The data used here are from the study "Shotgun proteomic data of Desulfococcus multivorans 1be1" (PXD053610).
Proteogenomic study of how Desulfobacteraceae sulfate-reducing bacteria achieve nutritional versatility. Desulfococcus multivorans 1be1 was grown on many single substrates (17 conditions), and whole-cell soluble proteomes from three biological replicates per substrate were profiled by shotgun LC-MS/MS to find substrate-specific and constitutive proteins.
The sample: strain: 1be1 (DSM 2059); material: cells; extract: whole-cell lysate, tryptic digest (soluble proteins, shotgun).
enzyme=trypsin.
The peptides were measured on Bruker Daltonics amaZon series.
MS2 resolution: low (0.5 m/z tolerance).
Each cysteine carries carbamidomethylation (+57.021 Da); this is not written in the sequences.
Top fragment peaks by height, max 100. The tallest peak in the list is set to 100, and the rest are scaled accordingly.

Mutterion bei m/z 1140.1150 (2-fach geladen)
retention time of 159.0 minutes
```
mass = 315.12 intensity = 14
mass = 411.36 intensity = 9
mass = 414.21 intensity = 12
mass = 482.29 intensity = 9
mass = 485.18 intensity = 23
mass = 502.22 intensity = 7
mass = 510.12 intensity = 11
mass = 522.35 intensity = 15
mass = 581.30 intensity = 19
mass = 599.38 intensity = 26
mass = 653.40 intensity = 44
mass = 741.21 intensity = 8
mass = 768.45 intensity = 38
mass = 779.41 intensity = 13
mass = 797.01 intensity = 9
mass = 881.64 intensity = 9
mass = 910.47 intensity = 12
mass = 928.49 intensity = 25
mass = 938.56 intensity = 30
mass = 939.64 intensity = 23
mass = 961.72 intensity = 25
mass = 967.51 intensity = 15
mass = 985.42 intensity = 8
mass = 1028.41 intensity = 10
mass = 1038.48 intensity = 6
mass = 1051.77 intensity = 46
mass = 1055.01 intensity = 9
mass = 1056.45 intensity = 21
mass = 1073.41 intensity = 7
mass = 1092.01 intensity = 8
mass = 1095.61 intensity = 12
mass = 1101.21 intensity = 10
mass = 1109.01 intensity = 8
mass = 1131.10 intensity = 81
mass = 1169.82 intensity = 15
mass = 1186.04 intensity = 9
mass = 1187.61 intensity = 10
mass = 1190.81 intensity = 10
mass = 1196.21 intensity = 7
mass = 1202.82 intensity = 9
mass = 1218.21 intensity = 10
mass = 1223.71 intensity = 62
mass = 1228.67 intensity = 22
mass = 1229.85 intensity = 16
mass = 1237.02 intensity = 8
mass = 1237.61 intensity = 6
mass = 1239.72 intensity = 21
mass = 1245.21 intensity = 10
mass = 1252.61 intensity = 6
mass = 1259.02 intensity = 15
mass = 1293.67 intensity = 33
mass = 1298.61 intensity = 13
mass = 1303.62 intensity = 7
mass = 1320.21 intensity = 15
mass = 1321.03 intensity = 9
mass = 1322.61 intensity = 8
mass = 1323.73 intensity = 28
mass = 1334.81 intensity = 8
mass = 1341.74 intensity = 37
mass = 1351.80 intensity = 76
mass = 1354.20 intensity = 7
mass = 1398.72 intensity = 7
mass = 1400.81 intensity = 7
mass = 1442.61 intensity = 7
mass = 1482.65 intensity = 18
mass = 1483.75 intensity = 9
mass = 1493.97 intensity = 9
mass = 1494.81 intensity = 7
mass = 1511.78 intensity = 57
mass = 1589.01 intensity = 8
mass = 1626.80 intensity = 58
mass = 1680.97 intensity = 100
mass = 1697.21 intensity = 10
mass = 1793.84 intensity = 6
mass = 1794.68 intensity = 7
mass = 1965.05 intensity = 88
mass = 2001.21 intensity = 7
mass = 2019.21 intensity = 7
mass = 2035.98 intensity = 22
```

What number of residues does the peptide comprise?
It has 24 residues.

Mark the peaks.
y3 +APK = 315.12, y4 +V = 414.21, y7 +PAA = 653.40, y8 +D = 768.45, y9 +L = 881.64, y10 +G = 938.56, y11 +L = 1051.77, y13 +GD = 1223.71, y15 +GA = 1351.80, y16 +M = 1482.65, y18 +PT = 1680.97, y19 +I = 1793.84, y22++ +SVE = 1055.01, b6 = 599.38, b9 +PTM = 928.49, b10 +G = 985.42, b11 +A = 1056.45, b13 +GD = 1228.67, b14 +L = 1341.74, b15 +G = 1398.72, b16 +L = 1511.78, b17 +D = 1626.80, b21 = 1965.05, b22 +A = 2035.98, y15-NH3 = 1334.81, b6-H2O = 581.30, b8-H2O = 779.41, b9-H2O = 910.47, b10-H2O = 967.51, b11-H2O = 1038.48, b12-H2O = 1095.61, b14-H2O = 1323.73, precursor-H2O++ = 1131.10, b13 isotope = 1229.85, y16 isotope = 1483.75, y19 isotope = 1794.68

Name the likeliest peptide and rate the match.
VASVEIPTMGAGDLGLDPAAVAPK
Estimated probability: 0.99
Alternatives: none

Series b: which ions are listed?
b6, b9, b10, b11, b13, b14, b15, b16, b17, b21 and b22.

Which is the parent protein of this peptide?
Electron transfer flavoprotein alpha/beta-subunit (dsmv_3830, S7U393), residues 193 to 216.